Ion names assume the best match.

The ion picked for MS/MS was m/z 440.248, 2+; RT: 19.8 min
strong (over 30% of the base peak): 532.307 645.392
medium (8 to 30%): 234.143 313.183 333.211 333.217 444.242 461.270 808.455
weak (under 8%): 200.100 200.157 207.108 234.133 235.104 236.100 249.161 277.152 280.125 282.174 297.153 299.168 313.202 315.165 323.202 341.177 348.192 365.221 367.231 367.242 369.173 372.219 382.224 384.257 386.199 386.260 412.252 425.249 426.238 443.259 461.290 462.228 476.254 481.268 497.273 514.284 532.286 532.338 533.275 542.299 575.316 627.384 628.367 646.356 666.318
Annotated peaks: 234.143 [y2] | 333.211 [y3] | 461.270 [y4] | 532.307 [y5] | 645.392 [y6] | 323.202 [y6^2+] | 808.455 [y7] | 235.104 [b2] | 348.192 [b3] | 646.356 [b6] | 443.259 [y4-18] | 444.242 [y4-17] | 627.384 [y6-18] | 628.367 [y6-17] | 249.161 [int YI-28] | 277.152 [int YI] | 297.153 [int QVS-18] | 299.168 [int AQV] | 313.183 [int IAQ] | 315.165 [int QVS] | 386.199 [int AQVS] | 412.252 [int IAQV]
Leading candidate: AYIAQVSK 99%
Mods: none; Elemental formula: C40H66N10O12; Calculated monoisotopic mass: 878.4862 Da; Share of listed intensity explained: 81%; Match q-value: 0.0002; Protein: PHB granule-associated protein, phasin2 (CCNA_02242, A0A0H3CBK2); Protein positions: 106-113; Termini: one end was not made by the enzyme

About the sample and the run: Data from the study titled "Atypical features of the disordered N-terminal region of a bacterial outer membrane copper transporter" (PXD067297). Sample from Caulobacter vibrioides NA1000. Conditions of this sample: strain: NA1000; medium: PYE. Peptides were produced with trypsin as the protease. The instrument used was timsTOF Pro.